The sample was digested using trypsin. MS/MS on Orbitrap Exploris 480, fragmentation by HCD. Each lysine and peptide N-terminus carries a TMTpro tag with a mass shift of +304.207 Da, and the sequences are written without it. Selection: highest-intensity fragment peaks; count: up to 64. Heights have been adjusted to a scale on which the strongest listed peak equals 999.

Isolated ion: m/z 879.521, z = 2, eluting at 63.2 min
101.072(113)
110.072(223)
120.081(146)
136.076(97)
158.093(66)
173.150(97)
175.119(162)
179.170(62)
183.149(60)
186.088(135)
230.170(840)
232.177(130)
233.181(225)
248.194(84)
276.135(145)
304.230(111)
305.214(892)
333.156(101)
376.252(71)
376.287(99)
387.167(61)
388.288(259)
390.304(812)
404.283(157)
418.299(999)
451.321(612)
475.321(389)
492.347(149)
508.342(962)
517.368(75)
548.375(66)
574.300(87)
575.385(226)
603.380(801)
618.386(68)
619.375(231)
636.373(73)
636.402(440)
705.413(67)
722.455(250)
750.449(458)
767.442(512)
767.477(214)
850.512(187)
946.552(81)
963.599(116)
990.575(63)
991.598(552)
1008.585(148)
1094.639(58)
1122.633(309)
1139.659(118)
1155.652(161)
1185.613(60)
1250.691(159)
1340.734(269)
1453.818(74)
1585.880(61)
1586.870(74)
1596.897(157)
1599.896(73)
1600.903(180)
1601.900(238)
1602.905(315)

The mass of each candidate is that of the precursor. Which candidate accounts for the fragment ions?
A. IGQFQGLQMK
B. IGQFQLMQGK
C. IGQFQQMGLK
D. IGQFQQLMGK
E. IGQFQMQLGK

Answer: B
Matched b and y fragment ions: 8 for A, 14 for B, 8 for C, 10 for D and 10 for E.

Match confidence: 0.99
Fragment ions: [(101.072, "Imm-Q"), (120.081, "Imm-F"), (158.093, "GQ-CO internal"), (186.088, "GQ internal"), (276.135, "QF internal"), (305.214, "tag ion"), (333.156, "GQF internal"), (390.304, "a1+"), (418.299, "b1+"), (451.321, "y1+"), (475.321, "b2+"), (508.342, "y2+"), (575.385, "a3+"), (603.380, "b3+"), (619.375, "y3-NH3+"), (636.402, "y3+"), (722.455, "a4+"), (750.449, "b4+"), (767.442, "y4+"), (963.599, "a6+"), (991.598, "b6+"), (1008.585, "y6+"), (1094.639, "a7+"), (1122.633, "b7+"), (1155.652, "y7+"), (1250.691, "b8+"), (1340.734, "y9+")]